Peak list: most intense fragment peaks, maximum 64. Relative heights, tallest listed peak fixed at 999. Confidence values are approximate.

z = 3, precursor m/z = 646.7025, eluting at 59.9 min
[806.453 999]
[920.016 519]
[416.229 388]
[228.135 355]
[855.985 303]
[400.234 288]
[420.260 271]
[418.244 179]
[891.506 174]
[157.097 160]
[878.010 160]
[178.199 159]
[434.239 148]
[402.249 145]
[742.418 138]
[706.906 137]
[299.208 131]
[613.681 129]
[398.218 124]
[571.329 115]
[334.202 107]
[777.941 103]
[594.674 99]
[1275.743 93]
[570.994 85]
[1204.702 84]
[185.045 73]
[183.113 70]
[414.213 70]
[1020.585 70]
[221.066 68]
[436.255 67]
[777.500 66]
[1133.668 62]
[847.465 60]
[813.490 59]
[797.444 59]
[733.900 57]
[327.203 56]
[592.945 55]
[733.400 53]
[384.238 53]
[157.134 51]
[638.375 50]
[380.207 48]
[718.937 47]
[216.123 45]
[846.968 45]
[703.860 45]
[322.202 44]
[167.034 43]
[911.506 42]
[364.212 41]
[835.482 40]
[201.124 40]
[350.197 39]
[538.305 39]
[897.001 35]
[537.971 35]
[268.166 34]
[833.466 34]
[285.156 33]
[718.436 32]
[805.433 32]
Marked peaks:
mz,ion
777.500,y(6)
1020.585,y(8)
1133.668,y(9)
1204.702,y(10)
1275.743,y(11)
638.375,y(11)(2+)
706.906,y(12)(2+)
742.418,y(13)(2+)
777.941,y(14)(2+)
806.453,y(15)(2+)
855.985,y(16)(2+)
570.994,y(16)(3+)
891.506,y(17)(2+)
594.674,y(17)(3+)
920.016,y(18)(2+)
613.681,y(18)(3+)
157.097,b(2)
228.135,b(3)
327.203,b(4)
805.433,b(10)
797.444,y(15)-H2O(2+)
847.465,y(16)-NH3(2+)
911.506,y(18)-NH3(2+)
299.208,a(4)
285.156,int(GAVG)
571.329,y(16)(3+) 13C
Ranking:
1. VGAVGAAHAALQDTFRILK	0.99
Chemical formula: C87H144N26O24; Precursor mass error: +0.5 ppm; Share of listed intensity explained: 55%; Cleavages seen: 12 of 18; From protein: Uncharacterized protein (LOC112291633, A9U1R6); Residues: 36-54; Neutral mass: 1937.086 Da; Order not fixed by the main ion series: Q12-D13, T14-K19

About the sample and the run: Biological source: Physcomitrium patens. Peptidomic mass spectrometry of the moss Physcomitrella patens was used to validate translation of small open reading frames predicted in long non-coding RNAs. Recorded for this sample: material: gametophore; extract: endogenous peptides. No enzymatic digestion preceded the measurement of these peptides. Acquisition: HCD on Q Exactive HF.